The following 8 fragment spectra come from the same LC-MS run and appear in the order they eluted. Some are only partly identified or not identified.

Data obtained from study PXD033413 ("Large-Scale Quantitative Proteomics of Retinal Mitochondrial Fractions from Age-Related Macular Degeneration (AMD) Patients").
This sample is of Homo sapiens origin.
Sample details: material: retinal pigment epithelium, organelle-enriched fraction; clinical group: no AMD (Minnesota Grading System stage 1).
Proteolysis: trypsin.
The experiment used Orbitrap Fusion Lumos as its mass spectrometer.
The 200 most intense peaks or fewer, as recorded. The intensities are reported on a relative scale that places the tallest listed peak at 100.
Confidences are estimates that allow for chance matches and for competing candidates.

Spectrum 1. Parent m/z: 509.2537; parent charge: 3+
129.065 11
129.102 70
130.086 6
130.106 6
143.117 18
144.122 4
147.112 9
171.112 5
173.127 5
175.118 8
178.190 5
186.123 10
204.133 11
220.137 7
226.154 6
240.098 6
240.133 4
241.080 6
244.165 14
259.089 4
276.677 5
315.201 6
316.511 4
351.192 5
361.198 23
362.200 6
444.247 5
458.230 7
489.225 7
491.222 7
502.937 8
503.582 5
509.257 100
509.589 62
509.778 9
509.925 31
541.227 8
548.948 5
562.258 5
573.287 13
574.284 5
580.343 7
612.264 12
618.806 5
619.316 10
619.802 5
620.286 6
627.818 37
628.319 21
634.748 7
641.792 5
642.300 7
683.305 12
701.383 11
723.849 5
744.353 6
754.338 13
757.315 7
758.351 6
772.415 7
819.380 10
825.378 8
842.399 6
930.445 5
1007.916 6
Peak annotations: y1-H2O (129.102); y1-NH3 (130.086); y1-H2O 13C (130.106); y1 (147.112); y2-H2O (226.154); y2 (244.165); y3 (315.201); y6++ (351.192); y4 (444.247); parent-NH3+++ (503.582); parent+++ (509.257); parent+++ 13C (509.589); parent+++ 13C2 (509.925); b5 (541.227); y5 (573.287); b6 (612.264); b13++ (641.792); b13++ 13C (642.300); b7 (683.305); y6 (701.383); b8 (754.338); y7 (772.415); b9 (825.378)
ID: (-18.01)-EGEKDAAAAKEEAPK 65%; else anything else 35%
Precursor neutral mass: 1524.739 Da

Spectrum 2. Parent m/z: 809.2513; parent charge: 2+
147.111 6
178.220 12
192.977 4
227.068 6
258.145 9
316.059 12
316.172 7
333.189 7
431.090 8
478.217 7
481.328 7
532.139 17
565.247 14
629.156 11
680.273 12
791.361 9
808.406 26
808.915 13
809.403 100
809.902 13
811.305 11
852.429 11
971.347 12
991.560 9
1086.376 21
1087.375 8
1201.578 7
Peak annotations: y1 (147.111); y2-H2O (258.145); b3 (316.059); b4 (431.090); y4 (478.217); b5 (532.139); y5 (565.247); b6-H2O (629.156); y6 (680.273); y7 (811.305); y8 (971.347); y9 (1086.376); y9 13C (1087.375)
ID: C(+39.99)DGDTDC(+57.02)MDSSDEK 70%; else anything else 30%
Precursor neutral mass: 1616.488 Da

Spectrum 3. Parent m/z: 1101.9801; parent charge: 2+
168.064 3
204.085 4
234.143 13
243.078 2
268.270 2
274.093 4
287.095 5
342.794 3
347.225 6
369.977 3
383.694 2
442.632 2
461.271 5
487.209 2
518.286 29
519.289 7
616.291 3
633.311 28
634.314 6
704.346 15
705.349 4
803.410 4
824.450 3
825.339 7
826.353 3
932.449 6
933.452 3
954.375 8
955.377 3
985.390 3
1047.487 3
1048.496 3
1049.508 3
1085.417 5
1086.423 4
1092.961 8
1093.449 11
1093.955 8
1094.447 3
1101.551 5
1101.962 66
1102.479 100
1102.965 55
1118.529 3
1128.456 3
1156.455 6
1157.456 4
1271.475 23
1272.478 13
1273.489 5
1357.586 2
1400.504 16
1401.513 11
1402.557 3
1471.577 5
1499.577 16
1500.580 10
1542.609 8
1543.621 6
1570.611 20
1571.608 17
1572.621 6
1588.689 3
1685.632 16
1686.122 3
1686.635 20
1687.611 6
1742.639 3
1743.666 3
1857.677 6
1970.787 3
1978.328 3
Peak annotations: -
ID: not identified
Precursor neutral mass: 2201.946 Da

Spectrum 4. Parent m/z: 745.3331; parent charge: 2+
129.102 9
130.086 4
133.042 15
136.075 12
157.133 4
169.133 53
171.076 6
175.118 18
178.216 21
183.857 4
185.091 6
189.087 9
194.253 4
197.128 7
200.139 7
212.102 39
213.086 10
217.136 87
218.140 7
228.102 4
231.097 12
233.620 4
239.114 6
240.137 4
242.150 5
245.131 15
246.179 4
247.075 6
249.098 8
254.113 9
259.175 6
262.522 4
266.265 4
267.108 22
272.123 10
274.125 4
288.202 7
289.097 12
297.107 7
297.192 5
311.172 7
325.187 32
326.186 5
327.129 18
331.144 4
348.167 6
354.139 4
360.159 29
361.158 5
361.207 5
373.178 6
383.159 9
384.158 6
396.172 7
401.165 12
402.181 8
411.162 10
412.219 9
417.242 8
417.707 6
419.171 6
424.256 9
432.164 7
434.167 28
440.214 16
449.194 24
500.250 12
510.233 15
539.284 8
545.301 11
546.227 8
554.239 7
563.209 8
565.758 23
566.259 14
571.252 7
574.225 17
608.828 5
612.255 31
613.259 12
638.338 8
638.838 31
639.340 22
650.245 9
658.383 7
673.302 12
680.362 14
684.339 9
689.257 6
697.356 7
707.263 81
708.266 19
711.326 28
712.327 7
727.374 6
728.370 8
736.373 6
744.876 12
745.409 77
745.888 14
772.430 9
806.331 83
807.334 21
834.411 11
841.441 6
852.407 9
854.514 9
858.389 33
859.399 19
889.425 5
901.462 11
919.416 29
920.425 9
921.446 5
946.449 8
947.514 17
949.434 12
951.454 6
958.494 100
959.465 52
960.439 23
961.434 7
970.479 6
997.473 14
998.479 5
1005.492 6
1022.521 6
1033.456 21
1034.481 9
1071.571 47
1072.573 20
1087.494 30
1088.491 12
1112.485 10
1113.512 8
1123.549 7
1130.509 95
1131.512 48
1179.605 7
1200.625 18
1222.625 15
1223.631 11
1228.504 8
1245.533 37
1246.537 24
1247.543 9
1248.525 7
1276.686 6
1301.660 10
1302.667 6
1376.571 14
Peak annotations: imm(Y) (136.075); a2 (217.136); a2 13C (218.140); b2 (245.131); y2 (297.107); internal-PNI (325.187); internal-DPN (327.129); internal-SEH (354.139); b3 (360.159); b3 13C (361.158); internal-GSEH (411.162); internal-PNIV (424.256); y3 (434.167); internal-DPNI (440.214); y4 (563.209); y10++ (565.758); y10++ 13C (566.259); b5 (571.252); y5 (650.245); b6 (684.339); y6-H2O (689.257); y6 (707.263); y6 13C (708.266); y7 (806.331); y7 13C (807.334); y8 (919.416); y8 13C (920.425); y9 (1033.456); y10 (1130.509); y10 13C (1131.512); y11-NH3 (1228.504); y11 (1245.533); y11 13C (1246.537); y11 13C2 (1247.543); y12 (1376.571)
ID: IMDPNIVGSEHYD 99%
Modifications: none
Share of listed intensity explained: 37%
Backbone bonds with an ion: 11 of 12
Protein: ATP synthase F(1) complex subunit beta, mitochondrial (ATP5F1B, P06576)
Residues: 407-419
Precursor neutral mass: 1488.652 Da

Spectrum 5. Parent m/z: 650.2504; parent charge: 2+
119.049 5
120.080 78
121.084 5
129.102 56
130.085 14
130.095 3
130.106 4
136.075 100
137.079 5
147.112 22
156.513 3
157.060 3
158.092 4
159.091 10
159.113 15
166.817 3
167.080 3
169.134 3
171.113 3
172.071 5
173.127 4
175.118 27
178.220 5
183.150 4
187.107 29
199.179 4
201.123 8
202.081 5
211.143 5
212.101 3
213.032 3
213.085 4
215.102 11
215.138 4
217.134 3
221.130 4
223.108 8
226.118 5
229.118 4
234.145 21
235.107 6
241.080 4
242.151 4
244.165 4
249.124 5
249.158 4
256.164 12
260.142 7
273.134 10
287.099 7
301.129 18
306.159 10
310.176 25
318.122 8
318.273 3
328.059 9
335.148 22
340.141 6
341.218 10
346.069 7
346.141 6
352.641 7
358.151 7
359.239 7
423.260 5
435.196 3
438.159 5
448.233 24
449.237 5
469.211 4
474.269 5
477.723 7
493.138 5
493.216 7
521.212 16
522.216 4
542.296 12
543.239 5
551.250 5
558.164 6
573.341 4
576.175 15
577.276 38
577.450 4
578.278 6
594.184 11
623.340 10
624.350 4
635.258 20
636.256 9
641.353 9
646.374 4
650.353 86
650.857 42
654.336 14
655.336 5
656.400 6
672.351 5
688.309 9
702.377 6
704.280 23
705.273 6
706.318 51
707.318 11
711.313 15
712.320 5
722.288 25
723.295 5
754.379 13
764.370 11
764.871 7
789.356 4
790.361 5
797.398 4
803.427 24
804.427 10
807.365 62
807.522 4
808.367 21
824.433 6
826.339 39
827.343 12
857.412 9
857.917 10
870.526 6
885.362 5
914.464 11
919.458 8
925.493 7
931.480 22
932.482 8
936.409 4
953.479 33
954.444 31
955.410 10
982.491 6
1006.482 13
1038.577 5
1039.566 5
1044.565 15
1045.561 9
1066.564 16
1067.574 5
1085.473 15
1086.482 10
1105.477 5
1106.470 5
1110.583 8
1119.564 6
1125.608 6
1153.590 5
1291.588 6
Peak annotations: imm(F) (120.080); imm(F) 13C (121.084); y1-NH3 (158.092); y1 (175.118); b2-H2O (213.032); y2-NH3 (318.122); b3-H2O (328.059); y2 (335.148); b3 (346.069); y3 (448.233); y3 13C (449.237); y7-NH3++ (469.211); y7++ (477.723); b4 (493.138); b5-H2O (576.175); y4 (577.276); y4 13C (578.278); b5 (594.184); y5-H2O (688.309); y5 (706.318); y5 13C (707.318); y6-H2O (789.356); y6 (807.365); y6 13C (808.367); y7 (954.444)
ID: C(+39.99)SDFTEEIC(+57.02)R 70%; else anything else 30%
Precursor neutral mass: 1298.486 Da

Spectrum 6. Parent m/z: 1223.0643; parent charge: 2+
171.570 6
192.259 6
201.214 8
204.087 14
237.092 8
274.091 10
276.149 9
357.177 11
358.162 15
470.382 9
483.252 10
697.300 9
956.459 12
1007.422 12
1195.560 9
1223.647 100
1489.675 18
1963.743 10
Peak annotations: y2 (237.092); internal-ELN (357.177); b3 (358.162); b6-NH3 (697.300); b8 (956.459); y11 (1007.422); y15 (1489.675)
ID: EVELNELEPEKQPMNAASGAAMS 60%; else anything else 40%
Precursor neutral mass: 2444.114 Da

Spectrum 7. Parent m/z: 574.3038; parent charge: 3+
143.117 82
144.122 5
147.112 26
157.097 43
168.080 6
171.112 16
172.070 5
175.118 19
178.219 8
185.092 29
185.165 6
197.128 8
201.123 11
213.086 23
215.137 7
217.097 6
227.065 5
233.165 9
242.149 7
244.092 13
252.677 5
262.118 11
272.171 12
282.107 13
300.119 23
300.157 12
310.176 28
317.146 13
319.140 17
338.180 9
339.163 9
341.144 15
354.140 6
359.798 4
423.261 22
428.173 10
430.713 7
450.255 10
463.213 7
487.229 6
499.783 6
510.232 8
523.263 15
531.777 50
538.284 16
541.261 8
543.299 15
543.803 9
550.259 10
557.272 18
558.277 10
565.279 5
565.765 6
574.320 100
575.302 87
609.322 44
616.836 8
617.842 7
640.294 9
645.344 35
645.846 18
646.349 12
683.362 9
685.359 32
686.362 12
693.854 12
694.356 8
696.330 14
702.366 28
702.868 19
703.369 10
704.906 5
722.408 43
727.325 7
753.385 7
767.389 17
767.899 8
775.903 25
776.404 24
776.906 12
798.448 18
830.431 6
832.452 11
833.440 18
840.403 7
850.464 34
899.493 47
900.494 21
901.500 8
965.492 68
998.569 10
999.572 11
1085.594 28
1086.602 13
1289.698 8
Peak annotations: a2 (143.117); a2 13C (144.122); b2 (171.112); y1 (175.118); internal-FNG (319.140); y8++ (450.255); y9++ (499.783); y10++ (543.299); y10++ 13C (543.803); y5 (557.272); y5 13C (558.277); y11++ (616.836); y12++ (645.344); y12++ 13C (645.846); y12++ 13C2 (646.349); y6 (685.359); y6 13C (686.362); y13-NH3++ (693.854); y13-NH3++ 13C (694.356); y13++ (702.366); y13++ 13C (702.868); y13++ 13C2 (703.369); y14-NH3++ (767.389); y14++ (775.903); y14++ 13C (776.404); y14++ 13C2 (776.906); y7 (798.448); y15++ (832.452); y8 (899.493); y8 13C (900.494); y8 13C2 (901.500); y9 (998.569); y9 13C (999.572); y10 (1085.594); y10 13C (1086.602); y12 (1289.698)
ID: GIFNGFSVTLKED(-18.01)GVR 75%; else GIFNGFSVTLKE(-18.01)DGVR 10%
The peaks do not settle the modification site.
Protein: Solute carrier family 25 member 3 (SLC25A3, Q00325)
Residues: 102-117
Precursor neutral mass: 1719.890 Da

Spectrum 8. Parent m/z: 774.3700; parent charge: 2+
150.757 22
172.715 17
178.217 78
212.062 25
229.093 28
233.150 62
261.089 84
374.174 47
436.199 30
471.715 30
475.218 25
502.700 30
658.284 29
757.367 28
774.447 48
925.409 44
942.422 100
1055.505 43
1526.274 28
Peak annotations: b2 (229.093); y2 (233.150); internal-ME (261.089); internal-IME (374.174); y4-H2O (475.218); b6 (658.284); b9-NH3 (925.409); b9 (942.422); b10 (1055.505)
ID: NNSNDIVNAIMELT 90%
Modifications: none
Share of listed intensity explained: 58%
Backbone bonds with an ion: 5 of 13
Precursor neutral mass: 1546.725 Da